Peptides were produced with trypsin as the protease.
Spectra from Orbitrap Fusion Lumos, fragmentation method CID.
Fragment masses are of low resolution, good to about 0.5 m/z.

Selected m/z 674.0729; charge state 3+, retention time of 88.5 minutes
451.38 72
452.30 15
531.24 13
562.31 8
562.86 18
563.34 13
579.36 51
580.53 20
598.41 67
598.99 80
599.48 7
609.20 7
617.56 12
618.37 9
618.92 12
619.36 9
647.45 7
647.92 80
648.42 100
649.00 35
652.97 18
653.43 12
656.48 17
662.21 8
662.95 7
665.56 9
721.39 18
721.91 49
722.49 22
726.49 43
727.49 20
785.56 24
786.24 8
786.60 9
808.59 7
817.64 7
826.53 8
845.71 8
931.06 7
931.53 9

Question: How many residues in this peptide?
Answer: Residue count: 13.

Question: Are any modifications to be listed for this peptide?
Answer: Yes, this peptide has a TMTpro tag on the N-terminus and a TMTpro tag on K13.

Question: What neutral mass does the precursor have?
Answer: 2019.197 Da [(m/z − 1.00728) × 3].

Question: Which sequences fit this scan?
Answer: (tmtpro)-LAQPAPELAVFQK(tmtpro)
Match confidence: 99%
Other possibilities: none close

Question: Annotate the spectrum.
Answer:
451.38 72 y1
452.30 15 y1 13C
531.24 13 ?
562.31 8 ?
562.86 18 b8++
563.34 13 ?
579.36 51 y2
580.53 20 y2 13C
598.41 67 b9++
598.99 80 ?
599.48 7 ?
609.20 7 ?
617.56 12 b3
618.37 9 ?
618.92 12 ?
619.36 9 ?
647.45 7 ?
647.92 80 b10++
648.42 100 ?
649.00 35 ?
652.97 18 ?
653.43 12 ?
656.48 17 ?
662.21 8 ?
662.95 7 ?
665.56 9 ?
721.39 18 ?
721.91 49 b11++
722.49 22 ?
726.49 43 y3
727.49 20 y3 13C
785.56 24 b5
786.24 8 ?
786.60 9 ?
808.59 7 y4-NH3
817.64 7 ?
826.53 8 ?
845.71 8 ?
931.06 7 ?
931.53 9 ?

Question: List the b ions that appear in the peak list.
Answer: b3, b5, b8, b9, b10 and b11.

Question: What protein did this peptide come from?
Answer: Centriole and centriolar satellite protein OFD1 (OFD1, O75665), residues 472 to 484.

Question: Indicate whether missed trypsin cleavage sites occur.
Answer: Count: 0.

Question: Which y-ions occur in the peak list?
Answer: y1, y2 and y3.